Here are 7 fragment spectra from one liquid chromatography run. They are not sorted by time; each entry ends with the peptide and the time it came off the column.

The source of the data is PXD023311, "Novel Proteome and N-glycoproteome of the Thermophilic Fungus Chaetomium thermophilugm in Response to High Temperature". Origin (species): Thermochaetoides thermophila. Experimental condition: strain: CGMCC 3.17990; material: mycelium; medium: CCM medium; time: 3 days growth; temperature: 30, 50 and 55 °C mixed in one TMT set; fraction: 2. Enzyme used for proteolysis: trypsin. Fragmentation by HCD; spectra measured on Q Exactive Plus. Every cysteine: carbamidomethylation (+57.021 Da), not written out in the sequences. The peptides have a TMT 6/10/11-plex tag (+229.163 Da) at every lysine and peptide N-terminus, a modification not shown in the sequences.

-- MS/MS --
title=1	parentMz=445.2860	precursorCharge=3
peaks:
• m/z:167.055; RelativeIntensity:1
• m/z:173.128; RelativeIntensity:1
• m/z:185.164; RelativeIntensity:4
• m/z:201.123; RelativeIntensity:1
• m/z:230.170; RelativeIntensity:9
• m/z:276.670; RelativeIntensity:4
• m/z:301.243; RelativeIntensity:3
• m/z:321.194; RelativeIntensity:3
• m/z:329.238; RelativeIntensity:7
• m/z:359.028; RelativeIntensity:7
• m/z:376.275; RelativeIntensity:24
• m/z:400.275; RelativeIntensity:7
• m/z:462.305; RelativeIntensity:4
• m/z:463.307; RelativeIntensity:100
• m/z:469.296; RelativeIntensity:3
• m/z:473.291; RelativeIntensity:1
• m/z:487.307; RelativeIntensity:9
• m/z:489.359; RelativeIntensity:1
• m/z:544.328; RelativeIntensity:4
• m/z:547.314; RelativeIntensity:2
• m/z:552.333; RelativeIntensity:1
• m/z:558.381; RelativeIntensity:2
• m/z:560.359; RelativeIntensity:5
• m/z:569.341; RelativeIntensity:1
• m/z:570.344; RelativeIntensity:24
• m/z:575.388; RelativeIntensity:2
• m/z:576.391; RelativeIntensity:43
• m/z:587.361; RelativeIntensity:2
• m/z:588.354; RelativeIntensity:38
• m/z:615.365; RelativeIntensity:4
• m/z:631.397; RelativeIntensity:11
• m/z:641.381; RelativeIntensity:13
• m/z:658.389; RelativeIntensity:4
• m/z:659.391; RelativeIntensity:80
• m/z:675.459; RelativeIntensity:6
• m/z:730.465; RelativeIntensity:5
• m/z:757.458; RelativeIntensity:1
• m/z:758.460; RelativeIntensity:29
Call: VASTAVISK
Estimated confidence: almost certain
Peak assignments: 173.128 -> IS-CO internal, 201.123 -> IS internal, 230.170 -> tag ion, 301.243 -> a1, 329.238 -> b1, 376.275 -> y1, 400.275 -> b2, 463.307 -> y2, 469.296 -> b3-H2O, 487.307 -> b3, 558.381 -> y3-H2O, 560.359 -> a4, 570.344 -> b4-H2O, 576.391 -> y3, 588.354 -> b4, 631.397 -> a5, 641.381 -> b5-H2O, 659.391 -> b5, 675.459 -> y4, 730.465 -> a6, 758.460 -> b6
RT: 16.7 min

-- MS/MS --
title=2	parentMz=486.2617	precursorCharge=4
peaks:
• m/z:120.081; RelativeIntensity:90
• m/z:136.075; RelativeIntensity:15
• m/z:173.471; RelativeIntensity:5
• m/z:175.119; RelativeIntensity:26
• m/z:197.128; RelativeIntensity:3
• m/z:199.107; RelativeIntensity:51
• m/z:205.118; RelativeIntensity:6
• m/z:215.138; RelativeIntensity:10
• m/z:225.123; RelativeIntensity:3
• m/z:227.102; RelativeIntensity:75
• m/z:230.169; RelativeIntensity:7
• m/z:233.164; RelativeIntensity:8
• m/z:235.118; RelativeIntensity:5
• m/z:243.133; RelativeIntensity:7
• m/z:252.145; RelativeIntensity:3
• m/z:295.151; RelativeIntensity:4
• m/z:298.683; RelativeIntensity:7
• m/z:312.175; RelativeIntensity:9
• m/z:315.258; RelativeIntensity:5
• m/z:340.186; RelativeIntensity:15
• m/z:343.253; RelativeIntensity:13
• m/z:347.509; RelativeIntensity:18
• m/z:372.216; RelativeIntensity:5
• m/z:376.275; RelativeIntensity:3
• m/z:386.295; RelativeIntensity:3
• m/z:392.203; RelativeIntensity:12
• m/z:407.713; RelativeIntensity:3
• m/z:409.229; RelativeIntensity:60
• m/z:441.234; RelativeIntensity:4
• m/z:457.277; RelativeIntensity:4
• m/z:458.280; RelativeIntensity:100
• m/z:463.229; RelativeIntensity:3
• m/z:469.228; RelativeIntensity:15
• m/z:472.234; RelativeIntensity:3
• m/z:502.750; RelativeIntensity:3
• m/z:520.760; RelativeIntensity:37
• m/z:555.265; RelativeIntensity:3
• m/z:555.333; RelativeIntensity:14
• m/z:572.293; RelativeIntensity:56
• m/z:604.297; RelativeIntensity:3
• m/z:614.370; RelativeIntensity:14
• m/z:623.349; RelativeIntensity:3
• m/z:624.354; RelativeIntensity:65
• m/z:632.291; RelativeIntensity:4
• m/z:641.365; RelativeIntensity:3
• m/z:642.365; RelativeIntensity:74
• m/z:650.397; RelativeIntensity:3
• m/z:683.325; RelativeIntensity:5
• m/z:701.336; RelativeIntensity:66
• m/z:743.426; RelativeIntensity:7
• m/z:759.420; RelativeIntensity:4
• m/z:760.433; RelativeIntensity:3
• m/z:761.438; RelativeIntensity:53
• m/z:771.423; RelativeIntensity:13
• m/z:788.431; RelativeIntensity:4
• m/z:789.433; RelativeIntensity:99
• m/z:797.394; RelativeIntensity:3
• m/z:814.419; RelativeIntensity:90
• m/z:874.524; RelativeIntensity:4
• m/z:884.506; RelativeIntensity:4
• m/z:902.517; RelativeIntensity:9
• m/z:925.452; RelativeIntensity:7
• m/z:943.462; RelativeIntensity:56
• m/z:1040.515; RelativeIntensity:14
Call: LDPSFLPEIEYPHR
Estimated confidence: almost certain
Peak assignments: 120.081 -> imm F, 136.075 -> imm Y, 175.119 -> y1, 199.107 -> PE-CO internal, 205.118 -> y3++, 215.138 -> EI-CO internal, 225.123 -> EI-H2O internal, 227.102 -> PE internal, 230.169 -> tag ion, 235.118 -> PH internal, 243.133 -> EI internal, 295.151 -> y2-NH3, 312.175 -> y2, 315.258 -> a1, 340.186 -> LPE internal, 343.253 -> b1, 347.509 -> y8+++, 392.203 -> y3-NH3, 407.713 -> y6++, 409.229 -> y3, 458.280 -> b2, 463.229 -> y7-H2O++, 469.228 -> PEIE internal, 472.234 -> y7++, 520.760 -> y8++, 555.265 -> y4-NH3, 555.333 -> b3, 572.293 -> y4, 614.370 -> a4, 624.354 -> b4-H2O, 632.291 -> PEIEY internal, 642.365 -> b4, 683.325 -> y5-H2O, 701.336 -> y5, 761.438 -> a5, 771.423 -> b5-H2O, 789.433 -> b5, 797.394 -> y6-NH3, 814.419 -> y6, 874.524 -> a6, 884.506 -> b6-H2O, 902.517 -> b6, 925.452 -> y7-H2O, 943.462 -> y7, 1040.515 -> y8
RT: 29.0 min

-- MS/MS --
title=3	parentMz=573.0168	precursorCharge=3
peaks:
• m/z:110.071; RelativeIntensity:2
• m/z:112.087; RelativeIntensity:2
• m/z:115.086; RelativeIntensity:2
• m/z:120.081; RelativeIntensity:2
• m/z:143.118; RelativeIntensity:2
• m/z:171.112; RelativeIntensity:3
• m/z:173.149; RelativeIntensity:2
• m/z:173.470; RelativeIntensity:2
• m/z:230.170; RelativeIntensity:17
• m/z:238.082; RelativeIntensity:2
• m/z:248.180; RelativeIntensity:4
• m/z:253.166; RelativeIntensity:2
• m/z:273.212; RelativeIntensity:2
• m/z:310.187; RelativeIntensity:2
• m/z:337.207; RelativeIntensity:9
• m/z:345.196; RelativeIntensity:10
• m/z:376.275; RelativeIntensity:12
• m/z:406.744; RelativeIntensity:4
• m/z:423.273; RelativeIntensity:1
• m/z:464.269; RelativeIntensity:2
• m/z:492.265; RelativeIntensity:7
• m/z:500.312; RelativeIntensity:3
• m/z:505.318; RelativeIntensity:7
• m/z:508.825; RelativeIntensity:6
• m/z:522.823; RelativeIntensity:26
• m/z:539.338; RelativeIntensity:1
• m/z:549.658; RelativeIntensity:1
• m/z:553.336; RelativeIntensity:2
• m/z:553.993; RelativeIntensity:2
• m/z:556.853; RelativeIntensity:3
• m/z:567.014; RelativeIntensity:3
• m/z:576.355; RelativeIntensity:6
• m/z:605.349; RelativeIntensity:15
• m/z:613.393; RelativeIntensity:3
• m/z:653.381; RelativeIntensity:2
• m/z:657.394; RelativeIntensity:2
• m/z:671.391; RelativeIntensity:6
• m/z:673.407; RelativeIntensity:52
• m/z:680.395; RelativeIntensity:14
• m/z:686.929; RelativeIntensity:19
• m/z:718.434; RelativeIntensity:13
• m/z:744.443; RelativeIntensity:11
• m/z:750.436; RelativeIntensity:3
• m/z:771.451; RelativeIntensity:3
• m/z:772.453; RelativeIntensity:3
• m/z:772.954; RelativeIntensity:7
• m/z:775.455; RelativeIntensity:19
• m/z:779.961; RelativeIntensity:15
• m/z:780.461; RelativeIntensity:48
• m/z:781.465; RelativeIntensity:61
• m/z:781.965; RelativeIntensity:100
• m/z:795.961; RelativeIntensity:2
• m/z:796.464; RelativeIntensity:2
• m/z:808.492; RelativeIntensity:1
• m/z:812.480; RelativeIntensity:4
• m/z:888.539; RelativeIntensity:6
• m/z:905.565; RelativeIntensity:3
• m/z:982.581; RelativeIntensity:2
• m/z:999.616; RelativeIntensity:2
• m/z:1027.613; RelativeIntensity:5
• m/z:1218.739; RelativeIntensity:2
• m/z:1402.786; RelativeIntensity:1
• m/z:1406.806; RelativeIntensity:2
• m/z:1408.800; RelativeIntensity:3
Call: DFLLGLRPAEK
Estimated confidence: almost certain
Peak assignments: 112.087 -> imm R-NH3, 120.081 -> imm F, 143.118 -> LG-CO internal, 171.112 -> LG internal, 230.170 -> tag ion, 253.166 -> y2++, 337.207 -> y4++, 345.196 -> b1, 376.275 -> y1, 406.744 -> y5-NH3++, 464.269 -> a2, 492.265 -> b2, 500.312 -> y7++, 505.318 -> y2, 522.823 -> b7++, 556.853 -> y8++, 567.014 -> prec-H2O+++, 576.355 -> y3, 605.349 -> b3, 613.393 -> y9++, 671.391 -> b10++, 673.407 -> y4, 686.929 -> y10++, 718.434 -> b4, 775.455 -> b5, 812.480 -> y5-NH3, 888.539 -> b6, 982.581 -> y7-NH3, 999.616 -> y7, 1027.613 -> b7-NH3
RT: 26.5 min

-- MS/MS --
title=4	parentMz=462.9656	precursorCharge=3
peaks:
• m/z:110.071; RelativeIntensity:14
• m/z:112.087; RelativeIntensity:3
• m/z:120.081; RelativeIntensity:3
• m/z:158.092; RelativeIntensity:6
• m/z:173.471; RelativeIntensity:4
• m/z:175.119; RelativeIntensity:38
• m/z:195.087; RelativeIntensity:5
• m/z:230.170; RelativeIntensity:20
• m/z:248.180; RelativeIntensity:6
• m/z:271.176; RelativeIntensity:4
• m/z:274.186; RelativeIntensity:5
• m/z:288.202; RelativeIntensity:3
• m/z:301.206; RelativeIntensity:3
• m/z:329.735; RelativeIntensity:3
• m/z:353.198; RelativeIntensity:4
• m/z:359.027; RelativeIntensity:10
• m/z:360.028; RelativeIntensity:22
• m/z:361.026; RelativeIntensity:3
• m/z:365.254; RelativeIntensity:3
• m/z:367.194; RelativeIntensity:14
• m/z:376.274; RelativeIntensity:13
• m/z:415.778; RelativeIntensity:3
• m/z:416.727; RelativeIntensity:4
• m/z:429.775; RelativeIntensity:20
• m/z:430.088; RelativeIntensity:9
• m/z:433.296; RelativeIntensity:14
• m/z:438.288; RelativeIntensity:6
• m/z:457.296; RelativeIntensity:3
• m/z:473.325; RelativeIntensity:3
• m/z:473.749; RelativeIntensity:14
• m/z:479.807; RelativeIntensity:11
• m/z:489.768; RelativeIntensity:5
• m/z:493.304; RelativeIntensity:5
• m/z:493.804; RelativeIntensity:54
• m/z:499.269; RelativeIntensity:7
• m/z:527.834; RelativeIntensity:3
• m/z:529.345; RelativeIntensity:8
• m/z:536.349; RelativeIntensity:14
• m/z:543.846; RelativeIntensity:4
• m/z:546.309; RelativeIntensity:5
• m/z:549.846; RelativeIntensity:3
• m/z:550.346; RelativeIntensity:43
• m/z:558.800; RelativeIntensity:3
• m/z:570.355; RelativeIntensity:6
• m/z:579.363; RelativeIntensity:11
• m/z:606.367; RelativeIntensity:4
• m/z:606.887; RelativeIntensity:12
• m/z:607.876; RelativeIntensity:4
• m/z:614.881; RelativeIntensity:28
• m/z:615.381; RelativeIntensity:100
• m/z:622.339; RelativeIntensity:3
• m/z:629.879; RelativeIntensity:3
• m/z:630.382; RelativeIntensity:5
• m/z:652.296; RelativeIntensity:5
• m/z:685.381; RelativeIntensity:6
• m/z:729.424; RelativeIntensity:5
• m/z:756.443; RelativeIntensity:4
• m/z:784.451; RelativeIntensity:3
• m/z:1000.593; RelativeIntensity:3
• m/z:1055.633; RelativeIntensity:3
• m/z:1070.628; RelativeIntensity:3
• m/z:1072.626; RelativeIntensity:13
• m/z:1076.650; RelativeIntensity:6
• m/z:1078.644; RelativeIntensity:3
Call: AKAEQLLR
Estimated confidence: almost certain
Peak assignments: 112.087 -> imm R-NH3, 158.092 -> y1-NH3, 175.119 -> y1, 230.170 -> tag ion, 271.176 -> y2-NH3, 288.202 -> y2, 301.206 -> b1, 329.735 -> b2++, 365.254 -> b3++, 429.775 -> b4++, 493.804 -> b5++, 529.345 -> y4, 543.846 -> y7++, 550.346 -> b6++, 606.887 -> b7++, 729.424 -> y6
RT: 14.8 min

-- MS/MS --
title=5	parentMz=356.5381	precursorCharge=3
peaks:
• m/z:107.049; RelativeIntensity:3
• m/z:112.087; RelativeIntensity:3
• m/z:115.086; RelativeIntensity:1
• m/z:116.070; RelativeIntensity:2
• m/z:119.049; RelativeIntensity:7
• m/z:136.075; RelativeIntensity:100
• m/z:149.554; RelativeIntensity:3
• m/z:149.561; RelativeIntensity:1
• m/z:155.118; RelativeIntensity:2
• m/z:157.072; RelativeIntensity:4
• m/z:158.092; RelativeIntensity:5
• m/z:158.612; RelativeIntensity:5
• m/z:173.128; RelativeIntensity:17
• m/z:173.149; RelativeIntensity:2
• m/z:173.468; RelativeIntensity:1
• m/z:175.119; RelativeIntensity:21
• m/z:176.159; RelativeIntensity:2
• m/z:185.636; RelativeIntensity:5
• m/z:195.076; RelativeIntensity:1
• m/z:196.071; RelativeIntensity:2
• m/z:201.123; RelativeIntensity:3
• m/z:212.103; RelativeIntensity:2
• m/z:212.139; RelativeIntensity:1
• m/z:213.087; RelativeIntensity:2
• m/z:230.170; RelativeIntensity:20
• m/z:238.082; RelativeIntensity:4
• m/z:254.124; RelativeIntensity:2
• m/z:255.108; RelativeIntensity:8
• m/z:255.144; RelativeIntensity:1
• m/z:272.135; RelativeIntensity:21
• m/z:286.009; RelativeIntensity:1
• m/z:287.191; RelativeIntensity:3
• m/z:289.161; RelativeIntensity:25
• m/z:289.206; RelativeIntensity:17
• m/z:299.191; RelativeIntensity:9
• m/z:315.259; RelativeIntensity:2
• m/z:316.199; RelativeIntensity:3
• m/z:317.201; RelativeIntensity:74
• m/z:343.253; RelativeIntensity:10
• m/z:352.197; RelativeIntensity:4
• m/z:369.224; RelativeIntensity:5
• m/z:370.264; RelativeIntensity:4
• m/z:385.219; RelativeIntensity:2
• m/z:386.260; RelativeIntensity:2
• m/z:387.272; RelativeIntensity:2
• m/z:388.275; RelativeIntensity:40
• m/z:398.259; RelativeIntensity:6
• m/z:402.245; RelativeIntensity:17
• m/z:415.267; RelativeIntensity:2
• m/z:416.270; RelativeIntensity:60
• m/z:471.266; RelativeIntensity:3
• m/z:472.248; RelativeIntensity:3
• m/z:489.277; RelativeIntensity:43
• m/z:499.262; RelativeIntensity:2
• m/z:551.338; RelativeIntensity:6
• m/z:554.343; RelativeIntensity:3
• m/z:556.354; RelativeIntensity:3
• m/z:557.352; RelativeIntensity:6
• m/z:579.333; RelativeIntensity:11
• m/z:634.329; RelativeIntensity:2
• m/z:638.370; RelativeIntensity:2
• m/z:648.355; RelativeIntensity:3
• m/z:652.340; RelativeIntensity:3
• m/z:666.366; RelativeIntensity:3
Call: SVYSINR
Estimated confidence: almost certain
Peak assignments: 112.087 -> imm R-NH3, 136.075 -> imm Y, 158.092 -> y1-NH3, 173.128 -> SI-CO internal, 175.119 -> y1, 201.123 -> SI internal, 230.170 -> tag ion, 272.135 -> y2-NH3, 289.161 -> y2, 289.206 -> a1, 317.201 -> b1, 385.219 -> y3-NH3, 388.275 -> a2, 398.259 -> b2-H2O, 402.245 -> y3, 416.270 -> b2, 471.266 -> y4-H2O, 472.248 -> y4-NH3, 489.277 -> y4, 551.338 -> a3, 579.333 -> b3, 634.329 -> y5-H2O, 638.370 -> a4, 648.355 -> b4-H2O, 652.340 -> y5, 666.366 -> b4
RT: 13.3 min

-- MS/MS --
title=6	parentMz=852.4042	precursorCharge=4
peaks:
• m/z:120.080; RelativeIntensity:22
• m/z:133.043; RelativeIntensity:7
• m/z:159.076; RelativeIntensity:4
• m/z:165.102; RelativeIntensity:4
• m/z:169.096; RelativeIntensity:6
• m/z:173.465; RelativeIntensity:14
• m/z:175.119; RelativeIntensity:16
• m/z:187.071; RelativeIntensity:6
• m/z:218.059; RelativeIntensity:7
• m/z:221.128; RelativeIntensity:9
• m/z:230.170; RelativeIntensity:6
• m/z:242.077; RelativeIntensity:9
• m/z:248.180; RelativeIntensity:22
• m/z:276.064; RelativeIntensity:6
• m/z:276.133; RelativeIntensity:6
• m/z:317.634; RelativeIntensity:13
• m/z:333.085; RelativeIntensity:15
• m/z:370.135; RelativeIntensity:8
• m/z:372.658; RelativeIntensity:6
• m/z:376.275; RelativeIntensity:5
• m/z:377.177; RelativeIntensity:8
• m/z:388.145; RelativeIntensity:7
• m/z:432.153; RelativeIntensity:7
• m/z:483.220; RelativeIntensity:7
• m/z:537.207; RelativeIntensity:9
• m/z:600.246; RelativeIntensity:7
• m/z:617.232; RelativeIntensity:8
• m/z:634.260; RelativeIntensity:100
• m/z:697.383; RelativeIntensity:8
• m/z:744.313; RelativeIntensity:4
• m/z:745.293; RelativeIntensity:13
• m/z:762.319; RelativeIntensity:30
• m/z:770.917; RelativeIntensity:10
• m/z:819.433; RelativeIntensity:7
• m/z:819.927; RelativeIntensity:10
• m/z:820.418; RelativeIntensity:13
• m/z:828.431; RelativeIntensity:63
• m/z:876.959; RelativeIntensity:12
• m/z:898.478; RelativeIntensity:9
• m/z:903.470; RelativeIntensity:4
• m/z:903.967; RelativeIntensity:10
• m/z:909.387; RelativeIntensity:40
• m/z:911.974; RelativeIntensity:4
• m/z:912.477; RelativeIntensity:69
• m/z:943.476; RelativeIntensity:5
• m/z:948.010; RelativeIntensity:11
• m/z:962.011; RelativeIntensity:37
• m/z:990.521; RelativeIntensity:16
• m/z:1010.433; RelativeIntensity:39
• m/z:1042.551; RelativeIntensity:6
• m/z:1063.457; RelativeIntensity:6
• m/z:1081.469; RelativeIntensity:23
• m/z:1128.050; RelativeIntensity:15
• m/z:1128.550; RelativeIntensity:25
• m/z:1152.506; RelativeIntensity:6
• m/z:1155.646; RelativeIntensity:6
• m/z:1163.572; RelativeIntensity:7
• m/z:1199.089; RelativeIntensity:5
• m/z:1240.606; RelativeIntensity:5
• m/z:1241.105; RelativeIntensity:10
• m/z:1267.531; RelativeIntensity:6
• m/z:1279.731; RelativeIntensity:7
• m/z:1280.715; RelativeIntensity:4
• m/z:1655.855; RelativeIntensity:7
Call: DANSILVSIHNFDPAVGCDAATFQPCSDR
Estimated confidence: almost certain
Peak assignments: 120.080 -> imm F, 133.043 -> imm C(cam), 159.076 -> DA-CO internal, 169.096 -> PA internal, 175.119 -> y1, 187.071 -> DA internal, 218.059 -> GC internal, 230.170 -> tag ion, 276.064 -> CD internal, 276.133 -> FQ internal, 317.634 -> y5++, 333.085 -> GCD internal, 372.658 -> y6-H2O++, 377.177 -> y3, 432.153 -> VGCD internal, 537.207 -> y4, 600.246 -> PAVGCD internal, 617.232 -> y5-NH3, 634.260 -> y5, 697.383 -> b11++, 744.313 -> y6-H2O, 745.293 -> y6-NH3, 762.319 -> y6, 770.917 -> b12++, 819.433 -> b13-H2O++, 828.431 -> b13++, 876.959 -> b14++, 903.470 -> b15-H2O++, 903.967 -> b15-NH3++, 909.387 -> y7, 912.477 -> b15++, 962.011 -> b16++, 990.521 -> b17++, 1010.433 -> y8, 1063.457 -> y9-H2O, 1081.469 -> y9, 1128.050 -> b19++, 1128.550 -> b19++ isotope, 1152.506 -> y10, 1163.572 -> b20++, 1199.089 -> b21++, 1240.606 -> b22-H2O++, 1241.105 -> b22-NH3++, 1267.531 -> y11, 1655.855 -> b13
RT: 29.7 min

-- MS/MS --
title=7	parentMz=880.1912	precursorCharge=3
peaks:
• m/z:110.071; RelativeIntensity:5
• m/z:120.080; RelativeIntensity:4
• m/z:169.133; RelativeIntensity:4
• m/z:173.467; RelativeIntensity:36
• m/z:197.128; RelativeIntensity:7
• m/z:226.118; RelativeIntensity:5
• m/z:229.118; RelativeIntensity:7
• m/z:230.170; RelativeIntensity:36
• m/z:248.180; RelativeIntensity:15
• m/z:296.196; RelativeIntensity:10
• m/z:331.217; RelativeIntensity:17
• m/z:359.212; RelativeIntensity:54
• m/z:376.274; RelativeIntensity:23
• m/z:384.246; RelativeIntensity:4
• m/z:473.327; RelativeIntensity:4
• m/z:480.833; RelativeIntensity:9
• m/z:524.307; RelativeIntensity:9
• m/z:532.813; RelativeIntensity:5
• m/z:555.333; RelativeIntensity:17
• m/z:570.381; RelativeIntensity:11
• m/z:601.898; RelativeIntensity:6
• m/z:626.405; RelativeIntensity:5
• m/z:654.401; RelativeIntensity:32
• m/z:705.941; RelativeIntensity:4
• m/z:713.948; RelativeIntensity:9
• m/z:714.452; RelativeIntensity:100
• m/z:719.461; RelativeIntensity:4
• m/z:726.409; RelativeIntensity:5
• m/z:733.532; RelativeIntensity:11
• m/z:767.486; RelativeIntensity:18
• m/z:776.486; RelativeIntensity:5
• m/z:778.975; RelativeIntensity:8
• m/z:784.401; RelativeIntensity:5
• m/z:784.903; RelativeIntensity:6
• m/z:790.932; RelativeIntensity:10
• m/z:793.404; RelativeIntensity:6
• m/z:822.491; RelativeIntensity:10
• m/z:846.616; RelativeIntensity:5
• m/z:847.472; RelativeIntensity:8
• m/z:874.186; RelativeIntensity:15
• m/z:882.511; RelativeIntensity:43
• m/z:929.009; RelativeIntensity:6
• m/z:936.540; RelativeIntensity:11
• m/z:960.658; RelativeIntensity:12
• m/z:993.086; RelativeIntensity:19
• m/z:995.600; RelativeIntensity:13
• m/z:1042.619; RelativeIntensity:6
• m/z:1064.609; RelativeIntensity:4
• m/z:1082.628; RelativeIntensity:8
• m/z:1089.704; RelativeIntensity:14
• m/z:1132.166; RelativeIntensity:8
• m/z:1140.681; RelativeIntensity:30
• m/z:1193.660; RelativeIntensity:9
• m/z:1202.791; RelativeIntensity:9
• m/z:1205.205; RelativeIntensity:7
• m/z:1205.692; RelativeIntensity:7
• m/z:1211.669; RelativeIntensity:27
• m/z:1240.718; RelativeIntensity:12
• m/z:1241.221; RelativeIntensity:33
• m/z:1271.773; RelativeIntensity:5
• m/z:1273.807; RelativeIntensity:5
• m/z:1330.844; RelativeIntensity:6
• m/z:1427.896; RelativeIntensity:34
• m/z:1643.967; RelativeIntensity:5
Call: EPVVIDLSEPGALENLKK
Estimated confidence: almost certain
Peak assignments: 169.133 -> PV-CO internal, 197.128 -> PV internal, 226.118 -> PGA internal, 229.118 -> ID internal, 230.170 -> tag ion, 296.196 -> PVV internal, 331.217 -> a1, 359.212 -> b1, 376.274 -> y1, 480.833 -> y4++, 524.307 -> PVVID internal, 555.333 -> b3, 601.898 -> y6++, 626.405 -> a4, 654.401 -> b4, 705.941 -> y9-NH3++, 714.452 -> y9++, 733.532 -> y2, 767.486 -> b5, 778.975 -> y10++, 822.491 -> y11++, 846.616 -> y3, 874.186 -> prec-H2O+++, 882.511 -> b6, 936.540 -> y13++, 960.658 -> y4, 993.086 -> y14++, 995.600 -> b7, 1042.619 -> y15++, 1064.609 -> b8-H2O, 1082.628 -> b8, 1089.704 -> y5, 1140.681 -> y17++, 1193.660 -> b9-H2O, 1202.791 -> y6, 1211.669 -> b9, 1330.844 -> y8, 1427.896 -> y9, 1643.967 -> y11
RT: 29.1 min